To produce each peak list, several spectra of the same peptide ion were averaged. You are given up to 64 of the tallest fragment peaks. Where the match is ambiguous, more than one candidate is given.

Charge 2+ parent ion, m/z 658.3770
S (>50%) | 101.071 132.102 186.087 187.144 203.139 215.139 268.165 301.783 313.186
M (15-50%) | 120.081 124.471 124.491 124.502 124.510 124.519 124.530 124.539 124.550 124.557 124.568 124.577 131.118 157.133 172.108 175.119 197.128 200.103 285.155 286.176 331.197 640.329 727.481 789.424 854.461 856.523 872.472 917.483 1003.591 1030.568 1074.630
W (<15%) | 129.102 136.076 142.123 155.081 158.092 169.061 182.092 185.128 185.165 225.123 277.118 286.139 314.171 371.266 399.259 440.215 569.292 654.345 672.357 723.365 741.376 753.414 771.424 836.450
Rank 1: ITALGDTVTIQAL - 0.99
Mods: none | Molecular formula: C58H102N14O20 | Monoisotopic mass: 1314.7395 Da | Matched intensity: 41% | From protein: Anthranilate synthase component 1 (trpE, P00895) | Location: 61-73 | Organism: Escherichia coli | Order not fixed by the main ion series: I1-T2, G5-T7
Peak assignments:
y(1)	132.10
y(2)	203.14
y(3)-18	313.19
b(2)	215.14
b(3)-18	268.17
a(2)	187.14
imm Q	101.07
b(2)-18	197.13
b(9)-18	854.46
y(10)	1030.57
b(3)	286.18
y(3)	331.20
b(9)	872.47
b(8)-18	753.41
y(2)-18	185.13
b(7)	672.36
a(4)	371.27
b(7)-18	654.35
b(8)	771.42
y(3)-17	314.17
b(4)	399.26
LGD internal	286.14

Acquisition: The analysed material came from Escherichia coli. Peptides were fragmented with HCD.